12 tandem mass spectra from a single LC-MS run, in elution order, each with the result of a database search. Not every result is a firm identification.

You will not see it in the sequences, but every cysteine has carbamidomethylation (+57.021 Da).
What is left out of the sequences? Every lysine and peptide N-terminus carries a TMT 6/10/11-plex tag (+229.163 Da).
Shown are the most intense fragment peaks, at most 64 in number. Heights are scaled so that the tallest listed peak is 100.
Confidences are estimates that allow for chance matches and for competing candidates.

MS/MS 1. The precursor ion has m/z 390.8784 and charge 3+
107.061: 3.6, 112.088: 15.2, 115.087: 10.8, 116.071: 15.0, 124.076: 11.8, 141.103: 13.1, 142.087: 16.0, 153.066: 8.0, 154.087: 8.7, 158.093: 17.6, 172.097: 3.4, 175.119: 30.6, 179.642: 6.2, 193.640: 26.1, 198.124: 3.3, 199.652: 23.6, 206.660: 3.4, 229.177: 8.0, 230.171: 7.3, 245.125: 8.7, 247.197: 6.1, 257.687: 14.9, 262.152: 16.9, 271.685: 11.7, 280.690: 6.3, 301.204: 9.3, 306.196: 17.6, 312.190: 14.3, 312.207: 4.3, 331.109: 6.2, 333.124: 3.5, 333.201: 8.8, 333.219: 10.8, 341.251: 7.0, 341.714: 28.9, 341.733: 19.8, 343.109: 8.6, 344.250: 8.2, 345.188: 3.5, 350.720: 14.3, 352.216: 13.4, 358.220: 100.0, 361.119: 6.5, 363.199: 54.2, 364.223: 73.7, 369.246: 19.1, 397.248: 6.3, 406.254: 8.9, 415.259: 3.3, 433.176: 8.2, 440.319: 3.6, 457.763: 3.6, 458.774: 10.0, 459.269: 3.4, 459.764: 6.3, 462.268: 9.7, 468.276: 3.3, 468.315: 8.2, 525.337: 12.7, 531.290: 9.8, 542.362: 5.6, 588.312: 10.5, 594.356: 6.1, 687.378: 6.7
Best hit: RVGS[+79.9663]VTSR, probability 99%
Chemical formula: C42[13C]4H85N15[15N]O17P
Calculated monoisotopic mass: 1169.6121 Da
Error: +1.1 ppm
Intensity explained: 45%
From protein: Plakophilin-4 (Pkp4, Q68FH0)
Measured neutral mass: 1169.613 Da
Residues whose order the peaks leave open: V2-G3
Marked peaks: 112.088 -> immonium R-NH3, 158.093 -> y1-NH3, 175.119 -> y1, 193.640 -> b1²⁺, 230.171 -> whole tag, 245.125 -> y2-NH3, 262.152 -> y2, 271.685 -> b3²⁺, 306.196 -> b4-H3PO4²⁺, 345.188 -> y3-H2O, 358.220 -> precursor-H3PO4³⁺, 363.199 -> y3, 406.254 -> b6-H3PO4²⁺, 462.268 -> y4, 468.315 -> b2-NH3, 525.337 -> b3-NH3, 531.290 -> y5-H3PO4, 542.362 -> b3, 588.312 -> y6-H3PO4, 687.378 -> y7-H3PO4

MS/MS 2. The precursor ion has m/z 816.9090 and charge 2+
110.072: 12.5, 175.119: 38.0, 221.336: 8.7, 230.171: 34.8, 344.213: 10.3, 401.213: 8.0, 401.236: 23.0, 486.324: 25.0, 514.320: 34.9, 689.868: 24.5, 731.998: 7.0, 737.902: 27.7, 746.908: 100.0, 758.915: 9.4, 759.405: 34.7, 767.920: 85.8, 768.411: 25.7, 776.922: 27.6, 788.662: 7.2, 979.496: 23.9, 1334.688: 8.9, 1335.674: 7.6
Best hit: NGLPGSRPGS[+79.9663]PER, probability 70% or NGLPGS[+79.9663]RPGSPER, probability 20%
From protein: Histone acetyltransferase KAT5 (Kat5, Q8CHK4)
Measured neutral mass: 1631.803 Da
Marked peaks, taking the likeliest candidate: 175.119 -> y1, 230.171 -> whole tag, 344.213 -> b1, 401.213 -> y3, 401.236 -> b2, 486.324 -> a3, 514.320 -> b3, 767.920 -> precursor-H3PO4²⁺

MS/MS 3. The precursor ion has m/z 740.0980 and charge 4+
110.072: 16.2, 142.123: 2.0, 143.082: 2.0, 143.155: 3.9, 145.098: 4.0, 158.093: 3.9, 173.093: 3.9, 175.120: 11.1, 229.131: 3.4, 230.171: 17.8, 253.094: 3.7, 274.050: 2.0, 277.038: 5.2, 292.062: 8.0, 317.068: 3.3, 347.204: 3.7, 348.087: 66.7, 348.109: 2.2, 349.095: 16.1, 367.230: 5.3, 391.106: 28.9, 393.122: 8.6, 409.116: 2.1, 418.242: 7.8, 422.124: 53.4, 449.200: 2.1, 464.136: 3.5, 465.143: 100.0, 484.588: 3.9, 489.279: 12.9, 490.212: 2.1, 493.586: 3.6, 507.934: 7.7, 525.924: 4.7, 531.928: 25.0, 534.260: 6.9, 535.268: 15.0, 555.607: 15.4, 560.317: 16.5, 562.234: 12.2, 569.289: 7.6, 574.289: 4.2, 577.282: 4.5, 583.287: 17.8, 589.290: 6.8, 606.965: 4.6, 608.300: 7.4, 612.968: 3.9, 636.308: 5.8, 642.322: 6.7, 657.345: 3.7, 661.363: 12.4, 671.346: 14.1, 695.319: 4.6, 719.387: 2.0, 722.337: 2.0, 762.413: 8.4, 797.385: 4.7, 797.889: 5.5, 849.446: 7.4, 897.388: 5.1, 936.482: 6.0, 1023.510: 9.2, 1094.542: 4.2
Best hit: HSDS[+79.9663]GSDSKHDATASSSTTAAATAR, probability 55% or HSDSGS[+79.9663]DSKHDATASSSTTAAATAR, probability 35%
From protein: Protein bassoon (Bsn, O88737)
Measured neutral mass: 2956.363 Da
Marked peaks, taking the likeliest candidate: 110.072 -> immonium H, 158.093 -> y1-NH3, 175.120 -> y1, 229.131 -> y2-NH3, 230.171 -> whole tag, 347.204 -> y3, 367.230 -> b1, 418.242 -> y4, 449.200 -> b7-H3PO4²⁺, 489.279 -> y5, 560.317 -> y6, 569.289 -> b3, 589.290 -> y13-H2O²⁺, 661.363 -> y7, 671.346 -> b9-H3PO4²⁺, 762.413 -> y8, 797.385 -> b11-H3PO4²⁺, 797.889 -> b11-H3PO4²⁺ 13C, 849.446 -> y9, 897.388 -> b7-H3PO4, 936.482 -> y10, 1023.510 -> y11, 1094.542 -> y12

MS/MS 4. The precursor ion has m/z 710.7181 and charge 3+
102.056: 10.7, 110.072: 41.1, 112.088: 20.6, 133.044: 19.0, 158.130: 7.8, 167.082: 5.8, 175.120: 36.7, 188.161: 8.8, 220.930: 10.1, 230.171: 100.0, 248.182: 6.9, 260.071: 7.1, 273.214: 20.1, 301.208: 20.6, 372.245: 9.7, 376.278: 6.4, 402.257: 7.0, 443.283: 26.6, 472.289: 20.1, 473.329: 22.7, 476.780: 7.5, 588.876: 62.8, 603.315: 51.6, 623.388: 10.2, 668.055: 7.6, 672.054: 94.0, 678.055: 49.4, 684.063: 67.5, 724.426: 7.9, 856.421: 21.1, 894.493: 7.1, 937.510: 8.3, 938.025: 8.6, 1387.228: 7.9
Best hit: AAACPSS[+79.9663]PHKIPLSR, probability 95%
Chemical formula: C84[13C]8H155N24[15N]2O27PS
Calculated monoisotopic mass: 2129.1222 Da
Error: +4.8 ppm
Intensity explained: 62%
From protein: SLIT-ROBO Rho GTPase-activating protein 3 (Srgap3, Q812A2)
Measured neutral mass: 2129.132 Da
Residues whose order the peaks leave open: P5-S7, P8-I11, P12-S14
Marked peaks: 110.072 -> immonium H, 112.088 -> immonium R-NH3, 133.044 -> immonium C(cam), 175.120 -> y1, 230.171 -> whole tag, 273.214 -> a1, 301.208 -> b1, 372.245 -> b2, 443.283 -> b3, 472.289 -> y4, 588.876 -> y8²⁺, 603.315 -> b4, 623.388 -> y9-H3PO4²⁺, 678.055 -> precursor-H3PO4³⁺, 856.421 -> b7-H3PO4

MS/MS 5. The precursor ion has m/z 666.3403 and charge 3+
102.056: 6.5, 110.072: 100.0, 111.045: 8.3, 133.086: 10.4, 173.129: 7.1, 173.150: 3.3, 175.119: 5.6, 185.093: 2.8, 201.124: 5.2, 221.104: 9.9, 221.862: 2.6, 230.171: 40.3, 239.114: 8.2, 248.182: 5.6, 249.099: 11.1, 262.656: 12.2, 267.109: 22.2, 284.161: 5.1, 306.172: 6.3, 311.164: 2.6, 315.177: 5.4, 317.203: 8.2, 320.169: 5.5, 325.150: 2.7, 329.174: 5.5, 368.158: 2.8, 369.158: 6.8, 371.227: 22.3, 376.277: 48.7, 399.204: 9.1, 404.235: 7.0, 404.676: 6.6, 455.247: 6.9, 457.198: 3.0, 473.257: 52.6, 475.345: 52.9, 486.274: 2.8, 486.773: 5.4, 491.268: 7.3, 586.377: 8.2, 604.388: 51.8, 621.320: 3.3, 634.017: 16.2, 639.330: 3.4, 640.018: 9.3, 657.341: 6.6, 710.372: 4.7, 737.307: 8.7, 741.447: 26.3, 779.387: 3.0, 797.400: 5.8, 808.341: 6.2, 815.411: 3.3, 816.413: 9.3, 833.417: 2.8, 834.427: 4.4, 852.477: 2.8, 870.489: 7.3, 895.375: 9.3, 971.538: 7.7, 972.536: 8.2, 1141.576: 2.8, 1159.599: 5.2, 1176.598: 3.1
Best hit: SSS[+79.9663]PSASLTEHEVK, probability 80% or SSSPS[+79.9663]ASLTEHEVK, probability 20%
From protein: Whsc1 protein (Nsd2, B2RY48)
Measured neutral mass: 1995.999 Da
Marked peaks, taking the likeliest candidate: 102.056 -> immonium E, 110.072 -> immonium H, 173.129 -> int SL-CO, 185.093 -> int PS, 201.124 -> int SL, 230.171 -> whole tag, 239.114 -> int EH-CO, 249.099 -> int EH-H2O, 267.109 -> int EH, 317.203 -> b1, 368.158 -> int TEH, 371.227 -> y4²⁺, 376.277 -> y1, 404.235 -> b2, 473.257 -> b3-H3PO4, 475.345 -> y2, 486.274 -> y6²⁺, 586.377 -> y3-H2O, 604.388 -> y3, 657.341 -> b5-H3PO4, 737.307 -> b5-H2O, 741.447 -> y4, 808.341 -> b6-H2O, 815.411 -> b7-H3PO4, 852.477 -> y5-H2O, 870.489 -> y5, 895.375 -> b7-H2O, 971.538 -> y6, 972.536 -> y6 13C

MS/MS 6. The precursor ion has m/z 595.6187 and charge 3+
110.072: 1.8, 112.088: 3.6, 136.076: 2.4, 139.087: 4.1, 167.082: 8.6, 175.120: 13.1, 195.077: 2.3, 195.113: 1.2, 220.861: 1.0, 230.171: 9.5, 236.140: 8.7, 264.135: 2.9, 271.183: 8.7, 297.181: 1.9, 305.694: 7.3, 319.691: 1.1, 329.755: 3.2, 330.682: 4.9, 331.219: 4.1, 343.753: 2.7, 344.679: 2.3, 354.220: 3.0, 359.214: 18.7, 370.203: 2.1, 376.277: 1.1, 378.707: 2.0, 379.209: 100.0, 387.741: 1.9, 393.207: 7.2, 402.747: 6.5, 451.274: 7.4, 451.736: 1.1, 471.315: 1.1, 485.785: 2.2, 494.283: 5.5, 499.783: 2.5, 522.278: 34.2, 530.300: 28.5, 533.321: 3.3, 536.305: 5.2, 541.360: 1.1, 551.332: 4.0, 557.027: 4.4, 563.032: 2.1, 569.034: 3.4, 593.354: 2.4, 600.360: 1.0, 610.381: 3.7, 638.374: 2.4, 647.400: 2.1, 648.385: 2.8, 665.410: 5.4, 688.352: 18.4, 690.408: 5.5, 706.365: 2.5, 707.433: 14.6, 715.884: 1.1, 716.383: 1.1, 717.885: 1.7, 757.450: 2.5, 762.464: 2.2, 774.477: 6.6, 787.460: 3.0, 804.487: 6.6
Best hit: EYPS[+79.9663]PPPS[+79.9663]PLRR, probability 99%
Chemical formula: C71[13C]4H120N19[15N]O26P2
Calculated monoisotopic mass: 1783.8262 Da
Error: +4.5 ppm
Intensity explained: 39%
From protein: Protein TANC2 (Tanc2, A2A690)
Measured neutral mass: 1783.834 Da
Residues whose order the peaks leave open: P3-P5, P6-S8, P9-L10
Marked peaks: 112.088 -> immonium R-NH3, 136.076 -> immonium Y, 175.120 -> y1, 230.171 -> whole tag, 271.183 -> y4²⁺, 305.694 -> y5-H3PO4²⁺, 331.219 -> y2, 354.220 -> y6-H3PO4²⁺, 359.214 -> b1, 402.747 -> y7-H3PO4²⁺, 451.274 -> y8-H3PO4²⁺, 451.736 -> y7²⁺, 494.283 -> a2, 522.278 -> b2, 541.360 -> y4, 610.381 -> y5-H3PO4, 688.352 -> b4-H3PO4, 707.433 -> y6-H3PO4, 804.487 -> y7-H3PO4

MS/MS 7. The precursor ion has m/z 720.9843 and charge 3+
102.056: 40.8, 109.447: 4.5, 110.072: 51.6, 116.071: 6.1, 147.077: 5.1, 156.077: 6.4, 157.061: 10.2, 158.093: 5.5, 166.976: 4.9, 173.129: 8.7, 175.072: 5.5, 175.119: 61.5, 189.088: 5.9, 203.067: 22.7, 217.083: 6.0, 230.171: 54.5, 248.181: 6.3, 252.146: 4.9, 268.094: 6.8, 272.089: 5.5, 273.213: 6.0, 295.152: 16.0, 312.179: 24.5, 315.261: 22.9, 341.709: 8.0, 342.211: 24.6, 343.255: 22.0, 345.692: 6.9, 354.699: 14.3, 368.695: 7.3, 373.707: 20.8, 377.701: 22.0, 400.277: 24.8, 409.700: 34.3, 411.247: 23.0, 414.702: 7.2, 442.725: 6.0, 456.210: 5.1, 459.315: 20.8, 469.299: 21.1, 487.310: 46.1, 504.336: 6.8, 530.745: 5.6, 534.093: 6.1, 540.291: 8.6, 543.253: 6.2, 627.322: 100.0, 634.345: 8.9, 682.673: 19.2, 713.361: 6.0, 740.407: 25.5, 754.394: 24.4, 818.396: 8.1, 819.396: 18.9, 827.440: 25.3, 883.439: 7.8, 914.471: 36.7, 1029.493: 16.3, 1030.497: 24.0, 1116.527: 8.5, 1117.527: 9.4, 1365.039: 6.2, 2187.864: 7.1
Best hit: IGSM[+15.9949]S[+79.9663]DESDSSLSEVHR, probability 98%
Chemical formula: C80[13C]4H139N23[15N]O38PS
Calculated monoisotopic mass: 2159.9245 Da
Error: +3.0 ppm
Intensity explained: 68%
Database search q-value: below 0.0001
From protein: Isoform 2 of Kinesin-like protein KIF21A (Kif21a, Q9QXL2-2)
Measured neutral mass: 2159.931 Da
Residues whose order the peaks leave open: S5-E7
Marked peaks: 102.056 -> immonium E, 110.072 -> immonium H, 147.077 -> int SS-CO, 157.061 -> int SS-H2O, 158.093 -> y1-NH3, 175.072 -> int SS, 175.119 -> y1, 189.088 -> int ES-CO, 203.067 -> int SD, 217.083 -> int ES, 230.171 -> whole tag, 295.152 -> y2-NH3, 312.179 -> y2, 315.261 -> a1, 343.255 -> b1, 400.277 -> b2, 411.247 -> y3, 459.315 -> a3, 469.299 -> b3-H2O, 487.310 -> b3, 540.291 -> y4, 627.322 -> y5, 634.345 -> b4, 740.407 -> y6, 818.396 -> b6-H3PO4, 827.440 -> y7, 914.471 -> y8, 1029.493 -> y9, 1116.527 -> y10, 1117.527 -> y10 13C

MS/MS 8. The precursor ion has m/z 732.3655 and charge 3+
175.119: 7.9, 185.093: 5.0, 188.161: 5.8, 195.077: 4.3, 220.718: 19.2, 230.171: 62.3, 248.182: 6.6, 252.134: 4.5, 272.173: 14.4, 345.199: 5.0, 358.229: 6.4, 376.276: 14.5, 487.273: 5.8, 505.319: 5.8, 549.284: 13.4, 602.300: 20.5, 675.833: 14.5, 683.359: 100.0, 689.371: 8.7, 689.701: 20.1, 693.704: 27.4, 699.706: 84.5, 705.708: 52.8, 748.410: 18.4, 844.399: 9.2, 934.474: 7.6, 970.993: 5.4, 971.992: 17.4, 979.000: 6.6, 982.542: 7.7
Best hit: QEDGQGPRPSS[+79.9663]IEEK, probability 70% or QEDGQGPRPS[+79.9663]SIEEK, probability 30%
From protein: Caskin-1 (Caskin1, Q6P9K8)
Measured neutral mass: 2194.075 Da
Marked peaks, taking the likeliest candidate: 230.171 -> whole tag, 358.229 -> b1, 376.276 -> y1, 487.273 -> b2, 505.319 -> y2, 549.284 -> b8²⁺, 602.300 -> b3, 675.833 -> b11-H3PO4²⁺, 699.706 -> precursor-H3PO4³⁺, 748.410 -> y12-H3PO4²⁺, 844.399 -> b6

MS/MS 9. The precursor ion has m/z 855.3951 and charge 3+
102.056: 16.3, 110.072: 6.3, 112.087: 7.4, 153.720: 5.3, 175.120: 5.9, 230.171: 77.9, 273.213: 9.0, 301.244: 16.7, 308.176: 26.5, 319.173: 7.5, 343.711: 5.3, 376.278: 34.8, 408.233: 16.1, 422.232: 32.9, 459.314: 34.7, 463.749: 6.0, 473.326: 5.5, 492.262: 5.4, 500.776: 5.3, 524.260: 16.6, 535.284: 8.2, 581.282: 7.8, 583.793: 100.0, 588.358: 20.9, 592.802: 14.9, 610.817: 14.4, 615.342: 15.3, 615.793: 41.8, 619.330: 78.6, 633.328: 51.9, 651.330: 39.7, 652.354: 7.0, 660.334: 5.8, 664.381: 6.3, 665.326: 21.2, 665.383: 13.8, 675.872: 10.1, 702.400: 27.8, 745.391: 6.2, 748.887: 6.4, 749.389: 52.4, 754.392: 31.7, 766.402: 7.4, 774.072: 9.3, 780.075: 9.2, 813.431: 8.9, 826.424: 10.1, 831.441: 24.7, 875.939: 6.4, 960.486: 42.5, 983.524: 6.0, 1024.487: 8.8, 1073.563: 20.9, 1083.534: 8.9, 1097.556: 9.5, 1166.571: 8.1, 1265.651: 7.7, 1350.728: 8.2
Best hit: NRDVEM[+15.9949]GNS[+79.9663]VIEENEM[+15.9949]K, probability 99%
Chemical formula: C95[13C]8H173N26[15N]2O41PS2
Calculated monoisotopic mass: 2563.1701 Da
Error: -2.6 ppm
Intensity explained: 44%
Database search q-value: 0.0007
From protein: Excitatory amino acid transporter 1 (Slc1a3, P56564)
Measured neutral mass: 2563.163 Da
Residues whose order the peaks leave open: N1-D3, V4-E5, M6-G7, S9-I11, E15-M16
Marked peaks: 102.056 -> immonium E, 112.087 -> immonium R-NH3, 230.171 -> whole tag, 308.176 -> b3²⁺, 376.278 -> y1, 422.232 -> b5²⁺, 459.314 -> y2-CH4SO, 524.260 -> b7²⁺, 581.282 -> b8²⁺, 588.358 -> y3-CH4SO, 615.342 -> b3, 615.793 -> b9-H3PO4²⁺, 652.354 -> y3, 665.326 -> b10-H3PO4²⁺, 702.400 -> y4-CH4SO, 766.402 -> y4, 826.424 -> b5-NH3, 831.441 -> y5-CH4SO, 960.486 -> y6-CH4SO, 1024.487 -> y6, 1097.556 -> b8-CH4SO

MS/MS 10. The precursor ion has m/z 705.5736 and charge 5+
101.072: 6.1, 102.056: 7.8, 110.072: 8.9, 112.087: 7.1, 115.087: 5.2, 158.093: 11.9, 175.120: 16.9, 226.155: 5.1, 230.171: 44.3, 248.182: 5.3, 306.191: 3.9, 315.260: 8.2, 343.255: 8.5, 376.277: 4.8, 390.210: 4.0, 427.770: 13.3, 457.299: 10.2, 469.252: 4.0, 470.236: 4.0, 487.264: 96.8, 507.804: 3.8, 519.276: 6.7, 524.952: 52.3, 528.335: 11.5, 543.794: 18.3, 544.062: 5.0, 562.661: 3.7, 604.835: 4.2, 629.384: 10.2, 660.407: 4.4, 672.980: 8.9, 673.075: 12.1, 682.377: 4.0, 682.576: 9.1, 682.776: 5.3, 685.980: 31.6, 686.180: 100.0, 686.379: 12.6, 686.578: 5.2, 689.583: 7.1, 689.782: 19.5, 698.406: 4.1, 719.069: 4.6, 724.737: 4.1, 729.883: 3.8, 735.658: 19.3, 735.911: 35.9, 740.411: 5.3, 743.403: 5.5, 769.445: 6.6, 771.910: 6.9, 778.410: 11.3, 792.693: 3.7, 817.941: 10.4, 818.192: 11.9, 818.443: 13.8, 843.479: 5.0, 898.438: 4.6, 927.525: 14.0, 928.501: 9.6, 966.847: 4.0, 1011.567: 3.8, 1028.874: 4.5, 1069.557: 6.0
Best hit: LNATAS[+79.9663]LEQDKIEPPRAPRPQADPSAGR, probability 80% or LNAT[+79.9663]ASLEQDKIEPPRAPRPQADPSAGR, probability 10%
From protein: Wolframin (Wfs1, P56695)
Measured neutral mass: 3522.832 Da
Marked peaks, taking the likeliest candidate: 101.072 -> immonium Q, 102.056 -> immonium E, 112.087 -> immonium R-NH3, 158.093 -> y1-NH3, 175.120 -> y1, 230.171 -> whole tag, 315.260 -> a1, 343.255 -> b1, 390.210 -> y4, 457.299 -> b2, 469.252 -> y5-H2O, 470.236 -> y5-NH3, 487.264 -> y5, 524.952 -> y15³⁺, 528.335 -> b3, 629.384 -> b4, 685.980 -> precursor-H3PO4⁵⁺, 686.180 -> precursor-H3PO4⁵⁺ 13C, 686.379 -> precursor-H3PO4⁵⁺ 13C2, 686.578 -> precursor-H3PO4⁵⁺ 13C3, 729.883 -> y14-NH3²⁺, 769.445 -> b6-H3PO4, 778.410 -> y15-NH3²⁺, 898.438 -> y9, 927.525 -> b13-H3PO4²⁺, 1011.567 -> b8-H3PO4

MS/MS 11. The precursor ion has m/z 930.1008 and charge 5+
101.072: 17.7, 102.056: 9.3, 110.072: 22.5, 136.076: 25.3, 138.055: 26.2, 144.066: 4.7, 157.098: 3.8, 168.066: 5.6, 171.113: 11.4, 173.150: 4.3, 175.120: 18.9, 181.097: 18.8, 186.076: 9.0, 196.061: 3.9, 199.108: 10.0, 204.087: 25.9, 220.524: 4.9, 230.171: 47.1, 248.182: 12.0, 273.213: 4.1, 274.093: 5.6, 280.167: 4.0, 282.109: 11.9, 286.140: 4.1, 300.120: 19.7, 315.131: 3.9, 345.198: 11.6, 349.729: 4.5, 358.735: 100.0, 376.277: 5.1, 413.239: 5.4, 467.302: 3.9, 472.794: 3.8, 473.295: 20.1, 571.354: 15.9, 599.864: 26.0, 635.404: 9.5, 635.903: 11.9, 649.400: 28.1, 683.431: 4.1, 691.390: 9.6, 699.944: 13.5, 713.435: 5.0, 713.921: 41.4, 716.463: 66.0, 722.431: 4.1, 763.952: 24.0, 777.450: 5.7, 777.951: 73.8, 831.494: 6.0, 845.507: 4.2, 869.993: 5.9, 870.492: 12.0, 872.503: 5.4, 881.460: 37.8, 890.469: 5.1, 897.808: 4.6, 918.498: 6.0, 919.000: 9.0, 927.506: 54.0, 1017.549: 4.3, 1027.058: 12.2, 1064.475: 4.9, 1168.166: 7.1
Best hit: DGVSKPVGVEQPSDPTVQDALLDQM[+15.9949]S[+79.9663]PKLDPSKR, probability 75% or DGVSKPVGVEQPSDPT[+79.9663]VQDALLDQM[+15.9949]SPKLDPSKR, probability 15%
From protein: Transforming acidic coiled-coil-containing protein 1 (Tacc1, Q6Y685)
Measured neutral mass: 4645.468 Da
Marked peaks, taking the likeliest candidate: 101.072 -> immonium Q, 102.056 -> immonium E, 157.098 -> int GV, 171.113 -> int PT-CO, 175.120 -> y1, 181.097 -> int PT-H2O, 199.108 -> int PT, 230.171 -> whole tag, 282.109 -> int PSD-H2O, 286.140 -> int GVE, 300.120 -> int PSD, 315.131 -> int QDA, 345.198 -> b1, 349.729 -> y4-H2O²⁺, 358.735 -> y4²⁺, 413.239 -> int DALL, 472.794 -> y6²⁺, 473.295 -> b5²⁺, 571.354 -> b7²⁺, 599.864 -> b8²⁺, 649.400 -> b9²⁺, 683.431 -> int PKLD, 699.944 -> y8²⁺, 713.921 -> b10²⁺, 716.463 -> y4, 777.951 -> b11²⁺, 831.494 -> y5, 869.993 -> b13²⁺, 870.492 -> b13²⁺ 13C, 918.498 -> b14-H2O²⁺, 919.000 -> b14-NH3²⁺, 927.506 -> b14²⁺, 1017.549 -> b16-H2O²⁺

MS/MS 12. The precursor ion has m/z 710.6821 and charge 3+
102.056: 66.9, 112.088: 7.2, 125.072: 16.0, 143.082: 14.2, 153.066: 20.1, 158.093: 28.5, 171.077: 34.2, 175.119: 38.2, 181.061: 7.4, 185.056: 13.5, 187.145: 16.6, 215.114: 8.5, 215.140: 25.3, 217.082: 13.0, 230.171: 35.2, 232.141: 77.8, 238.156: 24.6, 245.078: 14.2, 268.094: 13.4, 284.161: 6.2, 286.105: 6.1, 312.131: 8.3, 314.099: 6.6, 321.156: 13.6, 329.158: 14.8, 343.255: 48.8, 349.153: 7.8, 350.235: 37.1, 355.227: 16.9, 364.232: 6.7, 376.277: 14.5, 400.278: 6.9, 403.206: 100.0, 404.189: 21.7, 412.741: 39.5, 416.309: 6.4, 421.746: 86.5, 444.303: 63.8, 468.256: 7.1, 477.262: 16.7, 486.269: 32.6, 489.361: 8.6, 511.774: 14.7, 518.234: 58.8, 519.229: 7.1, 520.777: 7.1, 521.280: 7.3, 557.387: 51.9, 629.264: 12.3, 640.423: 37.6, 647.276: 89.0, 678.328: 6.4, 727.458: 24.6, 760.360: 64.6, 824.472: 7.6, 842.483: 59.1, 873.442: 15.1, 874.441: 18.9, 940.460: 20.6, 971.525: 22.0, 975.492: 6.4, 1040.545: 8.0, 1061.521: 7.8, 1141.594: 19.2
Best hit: LTLT[+79.9663]SDESTLIEDGNGR, probability 55% or LTLTS[+79.9663]DESTLIEDGNGR, probability 40%
From protein: Serine incorporator 1 (Serinc1, Q9QZI8)
Measured neutral mass: 2129.024 Da
Marked peaks, taking the likeliest candidate: 102.056 -> immonium E, 112.088 -> immonium R-NH3, 158.093 -> y1-NH3, 175.119 -> y1, 187.145 -> int TL-CO, 215.114 -> y2-NH3, 215.140 -> int TL, 217.082 -> int ES, 230.171 -> whole tag, 232.141 -> y2, 245.078 -> int DE, 329.158 -> y3-NH3, 343.255 -> b1, 403.206 -> y4, 416.309 -> a2, 444.303 -> b2, 518.234 -> y5, 557.387 -> b3, 629.264 -> y6-H2O, 640.423 -> b4-H3PO4, 647.276 -> y6, 727.458 -> b5-H3PO4, 760.360 -> y7, 842.483 -> b6-H3PO4, 873.442 -> y8, 940.460 -> b6, 971.525 -> b7-H3PO4, 1061.521 -> y10

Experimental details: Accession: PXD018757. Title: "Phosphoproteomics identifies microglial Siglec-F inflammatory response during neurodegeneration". The analysed material came from Mus musculus. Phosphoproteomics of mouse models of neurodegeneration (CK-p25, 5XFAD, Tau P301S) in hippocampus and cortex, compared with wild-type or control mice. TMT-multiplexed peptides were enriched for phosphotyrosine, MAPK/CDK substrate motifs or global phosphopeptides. Experimental condition: method: TMT labelled, phosphopeptide enrichment, LC-MS/MS. Proteins were subjected to digestion with trypsin. Fragmentation was done with HCD.